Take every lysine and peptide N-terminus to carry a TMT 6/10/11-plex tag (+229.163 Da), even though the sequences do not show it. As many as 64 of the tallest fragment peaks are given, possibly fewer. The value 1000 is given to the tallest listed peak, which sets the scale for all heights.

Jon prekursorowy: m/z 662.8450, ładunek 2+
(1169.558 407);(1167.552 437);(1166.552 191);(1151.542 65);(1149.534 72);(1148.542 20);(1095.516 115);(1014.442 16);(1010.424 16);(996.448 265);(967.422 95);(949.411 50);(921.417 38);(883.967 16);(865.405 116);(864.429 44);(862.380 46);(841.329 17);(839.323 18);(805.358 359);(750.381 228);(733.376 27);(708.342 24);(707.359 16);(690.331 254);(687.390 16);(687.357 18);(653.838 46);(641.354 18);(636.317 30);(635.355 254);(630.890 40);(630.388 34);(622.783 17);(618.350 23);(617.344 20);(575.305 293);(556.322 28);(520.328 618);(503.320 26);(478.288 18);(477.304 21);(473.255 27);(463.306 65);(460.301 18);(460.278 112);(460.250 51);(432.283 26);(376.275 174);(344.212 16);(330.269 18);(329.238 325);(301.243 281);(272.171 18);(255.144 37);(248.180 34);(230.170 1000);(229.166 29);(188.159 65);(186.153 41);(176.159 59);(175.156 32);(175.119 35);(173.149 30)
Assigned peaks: y1 +K (376.275) | y2 +S (463.306) | y3 +G (520.328) | y4 +D (635.355) | y5 +D (750.381) | y6 +D (865.405) | y7 +M (996.448) | b1 +V (329.238) | b2 +M (460.278) | b3 +D (575.305) | b4 +D (690.331) | b5 +D (805.358) | b6 +G (862.380) | b7 +S (949.411) | y4-H2O (617.344) | a1 (301.243) | a2 (432.283) | a7 (921.417) | parent-H2O(2+) (653.838) | tag ion (230.170)
ID: VMDDDGSK
How sure: firm, 99%
Modifications: only the fixed ones; Chemical formula: C49[13C]8H95N11[15N]2O20S; Calculated monoisotopic mass: 1323.6746 Da; Mass error: +0.6 ppm; Explained intensity: 66%; Neutral mass: 1323.675 Da; Order not shown by the fragments: none

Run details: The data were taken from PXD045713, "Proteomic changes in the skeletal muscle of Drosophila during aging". The specimen is from Drosophila melanogaster. Conditions of this sample: run type: fraction series; strain: w1118; material: thorax (skeletal muscle), male; mixed conditions: age 1 week and 8 weeks; fraction: 3. The protein sample was treated with trypsin for digestion. Instrument: Orbitrap Fusion (fragmentation by HCD).